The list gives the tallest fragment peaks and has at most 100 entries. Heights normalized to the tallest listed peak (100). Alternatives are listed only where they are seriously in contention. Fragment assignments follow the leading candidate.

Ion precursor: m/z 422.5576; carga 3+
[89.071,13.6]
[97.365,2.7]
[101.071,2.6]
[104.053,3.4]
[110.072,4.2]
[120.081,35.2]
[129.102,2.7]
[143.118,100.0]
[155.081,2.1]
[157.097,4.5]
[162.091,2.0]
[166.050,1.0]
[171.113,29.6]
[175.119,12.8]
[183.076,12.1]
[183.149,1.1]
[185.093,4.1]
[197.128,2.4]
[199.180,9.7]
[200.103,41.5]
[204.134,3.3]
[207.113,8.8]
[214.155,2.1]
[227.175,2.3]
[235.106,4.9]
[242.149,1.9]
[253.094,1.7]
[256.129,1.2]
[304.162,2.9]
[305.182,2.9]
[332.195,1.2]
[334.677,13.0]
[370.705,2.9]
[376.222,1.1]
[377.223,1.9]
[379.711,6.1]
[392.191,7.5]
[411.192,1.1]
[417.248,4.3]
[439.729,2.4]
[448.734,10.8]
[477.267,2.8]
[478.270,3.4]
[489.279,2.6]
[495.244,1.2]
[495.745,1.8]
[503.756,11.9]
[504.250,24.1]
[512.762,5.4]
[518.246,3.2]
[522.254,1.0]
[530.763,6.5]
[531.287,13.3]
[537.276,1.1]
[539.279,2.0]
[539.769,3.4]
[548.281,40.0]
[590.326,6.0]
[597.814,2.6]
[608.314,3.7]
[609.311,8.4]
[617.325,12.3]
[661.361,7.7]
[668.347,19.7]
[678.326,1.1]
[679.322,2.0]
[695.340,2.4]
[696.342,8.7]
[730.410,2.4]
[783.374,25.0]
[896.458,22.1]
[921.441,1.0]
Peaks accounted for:
y1 175.119
y2 304.162
y3 417.248
y4 531.287
y5 668.347
y5++ 334.677
y6 783.374
y6++ 392.191
y7 896.458
y7++ 448.734
y8++ 512.762
y9++ 548.281
y10++ 597.814
b2 171.113
b3 242.149
y7-H2O++ 439.729
y8-H2O++ 503.756
y8-NH3++ 504.250
y9-H2O++ 539.279
y9-NH3++ 539.769
b10-H2O++ 537.276
a2 143.118
a3 214.155
int AQ 200.103
int DH 253.094
imm. Q 101.071
imm. H 110.072
Candidates: {"AVAQIDHNLER": "99%"}
PTMs: none
Backbone bonds with an ion: 10 of 10
Source protein: 3-hydroxyacyl-CoA dehydrogenase (Pden_2552, A1B545)
Protein positions: 42-52
Species: Paracoccus denitrificans
Order not fixed by the main ion series: none
Likely also present: FSMTATGK (2+), giving y2 204.134, b2 235.106, y3 305.182, y4 376.222, y5 477.267, y7 695.340

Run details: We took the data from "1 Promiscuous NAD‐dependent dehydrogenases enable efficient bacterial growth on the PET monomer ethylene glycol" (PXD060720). The sample was prepared from Paracoccus denitrificans SD1. The sample: material: cells. Enzyme used for proteolysis: trypsin. Instrument used: Orbitrap Exploris 480. Fragmentation used: HCD.